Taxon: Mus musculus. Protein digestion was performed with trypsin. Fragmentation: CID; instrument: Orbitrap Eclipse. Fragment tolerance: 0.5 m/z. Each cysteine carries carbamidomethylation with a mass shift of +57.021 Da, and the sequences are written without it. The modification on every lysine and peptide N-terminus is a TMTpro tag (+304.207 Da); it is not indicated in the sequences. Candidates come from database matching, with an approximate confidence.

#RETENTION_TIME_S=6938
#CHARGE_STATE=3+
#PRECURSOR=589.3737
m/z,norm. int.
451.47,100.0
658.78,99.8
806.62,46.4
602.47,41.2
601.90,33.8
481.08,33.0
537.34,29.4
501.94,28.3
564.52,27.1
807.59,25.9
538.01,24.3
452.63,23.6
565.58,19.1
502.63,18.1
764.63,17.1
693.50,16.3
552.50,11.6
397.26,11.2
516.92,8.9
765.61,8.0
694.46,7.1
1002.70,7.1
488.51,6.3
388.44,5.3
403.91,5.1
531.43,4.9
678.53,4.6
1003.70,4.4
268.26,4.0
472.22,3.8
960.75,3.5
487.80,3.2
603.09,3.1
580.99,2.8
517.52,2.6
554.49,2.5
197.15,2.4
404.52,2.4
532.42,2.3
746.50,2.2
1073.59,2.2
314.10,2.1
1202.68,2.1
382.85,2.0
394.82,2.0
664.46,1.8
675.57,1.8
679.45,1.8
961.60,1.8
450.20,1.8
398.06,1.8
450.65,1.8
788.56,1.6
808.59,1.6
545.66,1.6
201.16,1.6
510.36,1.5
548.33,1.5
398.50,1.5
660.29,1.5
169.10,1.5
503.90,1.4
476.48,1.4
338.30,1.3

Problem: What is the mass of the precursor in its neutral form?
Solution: Result 1765.099 Da; calc: (m/z − 1.00728) × 3.

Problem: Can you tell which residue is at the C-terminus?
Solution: Lysine (K).

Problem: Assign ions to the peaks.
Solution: {"382.85": "y4(2+)", "451.47": "y1", "481.08": "y6(2+)", "501.94": "b6(2+)", "531.43": "b2", "532.42": "b2+i", "537.34": "b7(2+)", "564.52": "y2", "601.90": "b8(2+)", "658.78": "b9(2+)", "678.53": "b3", "679.45": "b3+i", "693.50": "y3", "694.46": "y3+i", "746.50": "y4-H2O", "764.63": "y4", "765.61": "y4+i", "806.62": "b4", "807.59": "b4+i", "960.75": "y6", "961.60": "y6+i", "1002.70": "b6", "1003.70": "b6+i", "1202.68": "b8"}

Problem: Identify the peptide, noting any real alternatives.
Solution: LLFQPVAELK
Conf.: confident, 99%
Lower-ranked matches: none found

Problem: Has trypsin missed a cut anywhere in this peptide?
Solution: No missed cleavages.